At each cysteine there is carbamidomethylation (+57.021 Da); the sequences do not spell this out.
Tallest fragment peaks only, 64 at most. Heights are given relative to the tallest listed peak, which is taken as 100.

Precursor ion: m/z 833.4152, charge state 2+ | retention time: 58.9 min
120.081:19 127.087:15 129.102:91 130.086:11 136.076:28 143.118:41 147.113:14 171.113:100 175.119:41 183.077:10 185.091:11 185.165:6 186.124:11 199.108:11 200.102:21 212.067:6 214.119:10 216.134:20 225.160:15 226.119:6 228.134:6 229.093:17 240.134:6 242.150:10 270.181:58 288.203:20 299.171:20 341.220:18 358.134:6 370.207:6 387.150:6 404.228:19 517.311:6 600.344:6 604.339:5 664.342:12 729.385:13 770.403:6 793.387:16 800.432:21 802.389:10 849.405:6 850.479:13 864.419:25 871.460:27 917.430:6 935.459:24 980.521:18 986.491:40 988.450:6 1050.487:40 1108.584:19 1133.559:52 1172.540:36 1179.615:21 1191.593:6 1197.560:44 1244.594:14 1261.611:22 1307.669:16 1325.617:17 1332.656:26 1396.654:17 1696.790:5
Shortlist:
* AVVAQFDAAEM(+15.99)ITQR (confidence 99%)
Monoisotopic mass: 1664.8192 Da | Precursor error: -2.0 ppm | Intensity explained: 58% | Bonds covered: 12 of 14 | Source protein: Prohibitin (DPMN_007351, A0A9D4RVY5) | Location: 75-89 | Taxon: Dreissena polymorpha | Measured neutral mass: 1664.816 Da | Order taken from the database: A1-V2, T13-Q14
Peaks accounted for:
| m/z | ion |
|---|---|
| 175.119 | y1 |
| 404.228 | y3 |
| 517.311 | y4 |
| 664.342 | y5 |
| 793.387 | y6 |
| 864.419 | y7 |
| 935.459 | y8 |
| 1050.487 | y9 |
| 1197.560 | y10 |
| 1325.617 | y11 |
| 1396.654 | y12 |
| 171.113 | b2 |
| 270.181 | b3 |
| 341.220 | b4 |
| 600.344 | y5-CH4SO |
| 729.385 | y6-CH4SO |
| 871.460 | y8-CH4SO |
| 986.491 | y9-CH4SO |
| 1133.559 | y10-CH4SO |
| 1261.611 | y11-CH4SO |
| 1332.656 | y12-CH4SO |
| 1244.594 | b12-H2O |
| 143.118 | a2 |
| 200.102 | int. AQ |
| 299.171 | int. VAQ |
| 387.150 | int. DAAE |
| 120.081 | imm F |

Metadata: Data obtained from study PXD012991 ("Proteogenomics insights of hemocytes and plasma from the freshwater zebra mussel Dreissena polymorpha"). Taxonomy: Dreissena polymorpha. Proteins were subjected to digestion with trypsin. Measured on Q Exactive.